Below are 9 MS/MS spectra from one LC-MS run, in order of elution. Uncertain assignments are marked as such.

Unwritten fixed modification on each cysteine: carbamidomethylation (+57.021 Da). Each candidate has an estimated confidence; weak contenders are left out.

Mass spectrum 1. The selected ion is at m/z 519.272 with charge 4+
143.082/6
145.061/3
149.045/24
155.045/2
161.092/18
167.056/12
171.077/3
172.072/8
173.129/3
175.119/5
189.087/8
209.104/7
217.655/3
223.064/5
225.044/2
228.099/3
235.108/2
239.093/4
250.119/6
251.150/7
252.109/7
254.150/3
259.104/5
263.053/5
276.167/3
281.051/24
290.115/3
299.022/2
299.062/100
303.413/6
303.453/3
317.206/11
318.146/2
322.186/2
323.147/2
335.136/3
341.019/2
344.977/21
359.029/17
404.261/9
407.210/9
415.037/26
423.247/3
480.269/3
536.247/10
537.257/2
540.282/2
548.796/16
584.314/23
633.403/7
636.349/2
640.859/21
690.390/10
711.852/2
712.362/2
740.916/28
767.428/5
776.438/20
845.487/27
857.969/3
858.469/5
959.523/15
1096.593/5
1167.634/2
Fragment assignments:
y1: 175.119
y2: 276.167
y3: 404.261
y5: 633.403
y5++: 317.206
y7: 845.487
y7++: 423.247
y8: 959.523
y8++: 480.269
y9: 1096.593
y9++: 548.796
y10: 1167.634
y10++: 584.314
y11++: 640.859
y12++: 690.390
y13++: 740.916
y14++: 776.438
y15++: 857.969
b2: 189.087
y9-NH3++: 540.282
y14-H2O++: 767.428
b2-H2O: 171.077
b3-H2O: 228.099
a2: 161.092
internal SG: 145.061
internal GN: 172.072
internal AH: 209.104
internal YA: 235.108
internal HN: 252.109
internal SGN: 259.104
internal IAH: 322.186
internal AHN: 323.147
internal GNY: 335.136
y15++ 13C: 858.469
Likeliest peptide: TSGNYATVIAHNPDTKKTR, confident

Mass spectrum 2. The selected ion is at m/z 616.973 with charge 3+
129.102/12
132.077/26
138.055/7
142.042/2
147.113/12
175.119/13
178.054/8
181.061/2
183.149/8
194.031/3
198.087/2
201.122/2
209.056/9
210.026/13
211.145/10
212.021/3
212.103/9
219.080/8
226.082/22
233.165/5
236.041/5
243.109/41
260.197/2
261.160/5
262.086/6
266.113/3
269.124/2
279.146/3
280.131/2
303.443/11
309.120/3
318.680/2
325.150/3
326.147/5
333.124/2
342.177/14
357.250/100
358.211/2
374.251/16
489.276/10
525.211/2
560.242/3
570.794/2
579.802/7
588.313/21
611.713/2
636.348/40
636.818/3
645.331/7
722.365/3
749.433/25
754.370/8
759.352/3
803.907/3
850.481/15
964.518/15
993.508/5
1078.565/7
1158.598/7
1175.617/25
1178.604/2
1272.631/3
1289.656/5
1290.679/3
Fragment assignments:
y1: 175.119
y3: 374.251
y4: 489.276
y5: 636.348
y5++: 318.680
y6: 749.433
y7: 850.481
y8: 964.518
y9: 1078.565
y10: 1175.617
y10++: 588.313
y11: 1289.656
y11++: 645.331
y13++: 754.370
y14++: 803.907
b2: 243.109
b3: 342.177
b5: 560.242
y10-NH3: 1158.598
y10-NH3++: 579.802
y11-NH3: 1272.631
y11-NH3++: 636.818
b2-NH3: 226.082
b3-NH3: 325.150
internal NP: 212.103
internal AM(+15.99): 219.080
internal IF-CO: 233.165
internal IF: 261.160
internal M(+15.99)N: 262.086
internal NPN: 326.147
internal AM(+15.99)N: 333.124
Likeliest peptide: NQVAM(+15.99)NPNNTIFDAKR, confident

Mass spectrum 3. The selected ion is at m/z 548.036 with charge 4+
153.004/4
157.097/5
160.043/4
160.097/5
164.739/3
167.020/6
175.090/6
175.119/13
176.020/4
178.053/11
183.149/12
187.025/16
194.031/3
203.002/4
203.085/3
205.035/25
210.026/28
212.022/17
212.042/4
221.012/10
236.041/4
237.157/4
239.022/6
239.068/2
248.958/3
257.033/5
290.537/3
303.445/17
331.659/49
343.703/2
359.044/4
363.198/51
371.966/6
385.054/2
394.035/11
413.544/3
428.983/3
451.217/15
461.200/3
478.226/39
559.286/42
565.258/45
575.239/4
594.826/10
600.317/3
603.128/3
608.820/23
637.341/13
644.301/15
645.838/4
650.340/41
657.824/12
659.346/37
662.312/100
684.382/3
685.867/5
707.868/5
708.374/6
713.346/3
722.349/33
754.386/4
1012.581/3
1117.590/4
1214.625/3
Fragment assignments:
y1: 175.119
y3: 363.198
y4: 478.226
y5: 565.258
y6: 662.312
y6++: 331.659
b10++: 559.286
b11++: 608.820
b12++: 659.346
b13++: 707.868
y4-NH3: 461.200
y6-H2O: 644.301
b12-H2O++: 650.340
b13++ 13C: 708.374
Likeliest peptide: SSMKIGRIEDVTPIPSDSTR, fairly confident

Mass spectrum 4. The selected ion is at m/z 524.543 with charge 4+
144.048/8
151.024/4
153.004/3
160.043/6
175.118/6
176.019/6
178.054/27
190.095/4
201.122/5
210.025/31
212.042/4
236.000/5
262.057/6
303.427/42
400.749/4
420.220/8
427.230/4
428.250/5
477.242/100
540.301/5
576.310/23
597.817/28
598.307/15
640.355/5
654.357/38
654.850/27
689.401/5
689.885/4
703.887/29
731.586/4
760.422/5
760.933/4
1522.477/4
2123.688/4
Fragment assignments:
y1: 175.118
y4: 420.220
y5: 477.242
y6: 576.310
y7: 689.401
b4: 428.250
b10++: 540.301
b11++: 597.817
b12++: 654.357
b13++: 703.887
b14++: 760.422
Likeliest peptide: DAKLDKSAIHDIVLVGGSTR, fairly confident

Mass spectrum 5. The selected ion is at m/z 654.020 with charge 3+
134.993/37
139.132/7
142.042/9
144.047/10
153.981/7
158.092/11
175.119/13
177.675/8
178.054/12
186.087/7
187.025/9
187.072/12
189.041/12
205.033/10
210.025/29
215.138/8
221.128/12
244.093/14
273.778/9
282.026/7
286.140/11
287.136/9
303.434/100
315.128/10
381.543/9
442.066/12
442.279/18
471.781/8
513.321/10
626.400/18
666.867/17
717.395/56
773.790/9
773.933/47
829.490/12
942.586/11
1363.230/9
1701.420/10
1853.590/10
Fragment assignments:
y8: 829.490
y9: 942.586
y9++: 471.781
y12++: 666.867
y13++: 717.395
y14++: 773.933
b3: 186.087
b4: 315.128
a3: 158.092
a4: 287.136
internal GGE: 244.093
internal GEV: 286.140
Likeliest peptide: AGGEVLTFDQLALRSPTGK, fairly confident

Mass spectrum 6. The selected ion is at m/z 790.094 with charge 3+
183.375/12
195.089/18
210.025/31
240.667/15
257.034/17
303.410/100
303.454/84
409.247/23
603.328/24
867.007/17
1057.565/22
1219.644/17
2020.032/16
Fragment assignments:
y9: 1057.565
b2: 195.089
b6: 603.328
Likeliest peptide: GHPPTIPPNSTLVFDVELKAVH, tentative

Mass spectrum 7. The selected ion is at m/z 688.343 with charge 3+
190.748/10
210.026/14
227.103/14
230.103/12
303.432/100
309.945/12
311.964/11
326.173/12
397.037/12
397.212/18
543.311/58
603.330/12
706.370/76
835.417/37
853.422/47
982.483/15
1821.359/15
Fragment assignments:
y5: 543.311
y6: 706.370
y7: 835.417
y8: 982.483
b9: 853.422
internal PE: 227.103
Likeliest peptide: TGGSKGFAFVEFEYPEVAK, fairly confident

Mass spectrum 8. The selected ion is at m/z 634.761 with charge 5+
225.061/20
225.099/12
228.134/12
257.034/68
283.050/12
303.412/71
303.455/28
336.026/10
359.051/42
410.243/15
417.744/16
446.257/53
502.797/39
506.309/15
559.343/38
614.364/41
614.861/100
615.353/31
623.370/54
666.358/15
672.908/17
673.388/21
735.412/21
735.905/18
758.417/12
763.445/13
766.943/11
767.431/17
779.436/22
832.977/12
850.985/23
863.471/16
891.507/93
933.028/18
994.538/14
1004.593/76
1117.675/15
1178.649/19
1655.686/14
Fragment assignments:
y4: 506.309
y6: 763.445
y7++: 417.744
y8: 891.507
y8++: 446.257
y9: 1004.593
y9++: 502.797
y10: 1117.675
y10++: 559.343
y11++: 623.370
y12++: 672.908
y14++: 766.943
y16++: 850.985
b7: 666.358
b8: 779.436
b10: 994.538
b12: 1178.649
b14++: 735.412
y11-H2O++: 614.364
y11-NH3++: 614.861
y14-NH3++: 758.417
internal SH: 225.099
internal NL: 228.134
Likeliest peptide: LISHAGSLTNLAKYPASTVQILGAEKALFR, fairly confident

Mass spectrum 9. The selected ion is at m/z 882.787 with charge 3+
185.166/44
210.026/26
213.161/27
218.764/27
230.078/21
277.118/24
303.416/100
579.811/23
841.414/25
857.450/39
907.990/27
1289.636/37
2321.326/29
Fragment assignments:
y8: 857.450
y11++: 579.811
y17++: 907.990
b2: 213.161
a2: 185.166
internal ND: 230.078
internal FE: 277.118
Likeliest peptide: VINDNFEIIEGLMTTVHATTATQK, tentative

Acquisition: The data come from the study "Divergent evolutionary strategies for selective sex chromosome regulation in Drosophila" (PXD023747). The analysed material came from Drosophila virilis. The study asks how the dosage compensation complex selects X-chromosome binding sites in Drosophila virilis compared with D. melanogaster. FLAG-tagged virilis MSL2 was affinity-purified and its interacting proteins identified by label-free mass spectrometry against FLAG-only control pull-downs, with 4 biological replicates each. The sample: treatment: FLAG pull-down of MSL2vir-FLAG; extract: anti-FLAG affinity purification, on-bead tryptic digest. Cleaved with trypsin. Fragmentation by HCD; spectra measured on Q Exactive HF.